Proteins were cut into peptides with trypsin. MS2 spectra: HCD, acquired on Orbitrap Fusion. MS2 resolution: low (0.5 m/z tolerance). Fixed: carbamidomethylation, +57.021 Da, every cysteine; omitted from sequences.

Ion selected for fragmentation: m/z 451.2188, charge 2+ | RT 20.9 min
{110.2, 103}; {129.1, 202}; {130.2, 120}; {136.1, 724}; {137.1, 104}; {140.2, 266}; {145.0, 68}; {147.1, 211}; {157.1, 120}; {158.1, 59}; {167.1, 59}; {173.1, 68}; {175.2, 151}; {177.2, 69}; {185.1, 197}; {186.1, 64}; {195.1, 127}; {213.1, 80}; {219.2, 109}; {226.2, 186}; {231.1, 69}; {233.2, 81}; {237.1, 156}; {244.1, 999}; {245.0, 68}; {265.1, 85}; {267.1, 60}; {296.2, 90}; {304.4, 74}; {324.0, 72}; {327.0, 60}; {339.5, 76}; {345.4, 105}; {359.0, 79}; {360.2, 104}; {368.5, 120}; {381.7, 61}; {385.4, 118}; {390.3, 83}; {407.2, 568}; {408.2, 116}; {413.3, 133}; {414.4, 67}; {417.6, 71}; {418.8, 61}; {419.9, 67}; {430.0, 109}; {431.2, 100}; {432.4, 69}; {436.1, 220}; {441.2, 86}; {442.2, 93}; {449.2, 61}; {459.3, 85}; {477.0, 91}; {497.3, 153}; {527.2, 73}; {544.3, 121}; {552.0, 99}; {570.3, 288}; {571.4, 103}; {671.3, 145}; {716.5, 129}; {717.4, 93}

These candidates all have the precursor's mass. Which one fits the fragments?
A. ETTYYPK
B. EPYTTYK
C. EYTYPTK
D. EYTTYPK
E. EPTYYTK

Option A. Compare the matched b and y ions: 6 for A, 2 for B, 2 for C, 3 for D and 1 for E.

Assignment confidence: 0.99
Peak identities: y1+ 147.1, y2+ 244.1, y3+ 407.2, y4+ 570.3, y5+ 671.3, b2+ 231.1, y1-H2O+ 129.1, y2-H2O+ 226.2, b2-H2O+ 213.1, precursor-H2O++ 442.2, immonium Y 136.1, y3+ isotope 408.2, y4+ isotope 571.4